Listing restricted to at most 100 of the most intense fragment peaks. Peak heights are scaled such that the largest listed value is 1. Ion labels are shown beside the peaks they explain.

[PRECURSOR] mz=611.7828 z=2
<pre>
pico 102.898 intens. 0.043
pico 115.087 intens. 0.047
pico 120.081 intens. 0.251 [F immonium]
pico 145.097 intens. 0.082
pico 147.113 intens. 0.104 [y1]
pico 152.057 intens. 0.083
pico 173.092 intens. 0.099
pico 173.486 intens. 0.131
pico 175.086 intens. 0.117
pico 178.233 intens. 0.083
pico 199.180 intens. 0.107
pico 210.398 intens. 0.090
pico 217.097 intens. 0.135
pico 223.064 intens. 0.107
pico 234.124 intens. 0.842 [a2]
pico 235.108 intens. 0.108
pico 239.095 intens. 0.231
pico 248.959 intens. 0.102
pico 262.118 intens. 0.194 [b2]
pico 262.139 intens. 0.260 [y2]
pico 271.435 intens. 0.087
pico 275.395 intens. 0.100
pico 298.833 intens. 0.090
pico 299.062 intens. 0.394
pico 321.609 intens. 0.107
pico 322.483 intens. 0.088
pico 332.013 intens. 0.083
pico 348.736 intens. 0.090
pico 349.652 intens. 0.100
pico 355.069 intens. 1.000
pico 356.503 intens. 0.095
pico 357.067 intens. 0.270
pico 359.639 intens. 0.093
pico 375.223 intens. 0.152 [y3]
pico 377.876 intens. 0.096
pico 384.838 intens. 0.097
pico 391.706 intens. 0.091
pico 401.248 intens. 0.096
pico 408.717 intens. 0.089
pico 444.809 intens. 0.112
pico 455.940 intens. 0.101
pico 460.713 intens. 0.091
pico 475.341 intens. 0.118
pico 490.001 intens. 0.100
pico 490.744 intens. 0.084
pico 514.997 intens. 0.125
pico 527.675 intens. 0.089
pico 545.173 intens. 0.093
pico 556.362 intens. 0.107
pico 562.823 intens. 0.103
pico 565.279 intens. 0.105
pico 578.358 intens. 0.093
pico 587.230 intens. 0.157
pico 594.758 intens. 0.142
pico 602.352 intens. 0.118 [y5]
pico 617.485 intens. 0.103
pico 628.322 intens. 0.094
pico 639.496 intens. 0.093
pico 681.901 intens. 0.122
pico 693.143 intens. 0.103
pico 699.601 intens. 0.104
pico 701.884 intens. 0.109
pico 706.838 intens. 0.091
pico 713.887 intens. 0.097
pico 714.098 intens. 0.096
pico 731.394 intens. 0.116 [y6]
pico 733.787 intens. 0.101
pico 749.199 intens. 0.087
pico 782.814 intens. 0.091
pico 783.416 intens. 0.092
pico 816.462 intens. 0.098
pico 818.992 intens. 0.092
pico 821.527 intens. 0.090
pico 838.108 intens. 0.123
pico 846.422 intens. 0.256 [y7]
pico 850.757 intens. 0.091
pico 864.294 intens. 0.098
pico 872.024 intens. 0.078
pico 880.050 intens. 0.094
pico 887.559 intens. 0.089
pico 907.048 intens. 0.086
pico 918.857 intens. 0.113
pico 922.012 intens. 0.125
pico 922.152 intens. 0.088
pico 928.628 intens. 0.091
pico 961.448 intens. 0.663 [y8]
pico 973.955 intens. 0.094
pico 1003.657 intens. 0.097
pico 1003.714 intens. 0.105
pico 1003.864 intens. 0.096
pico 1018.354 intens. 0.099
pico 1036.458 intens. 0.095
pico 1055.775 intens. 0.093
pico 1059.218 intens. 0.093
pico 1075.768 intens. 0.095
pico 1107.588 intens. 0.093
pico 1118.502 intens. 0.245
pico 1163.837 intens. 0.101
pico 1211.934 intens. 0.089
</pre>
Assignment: NFDDENLIDK
Match confidence: firm
PTMs: none | Formula: C52H79N13O21 | Share of listed intensity explained: 22% | Backbone bonds with an ion: 7 of 9 | Taxon: Chlamydomonas reinhardtii | Precursor neutral mass: 1221.551 Da

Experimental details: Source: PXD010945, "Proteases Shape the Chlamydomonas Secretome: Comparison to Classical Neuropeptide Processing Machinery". Sampled organism(s): Chlamydomonas reinhardtii. Recorded for this sample: material: soluble secretome of mating gametes; extract: SDS-PAGE gel slice, tryptic digest. Digest: trypsin. The spectra were recorded on Orbitrap Fusion.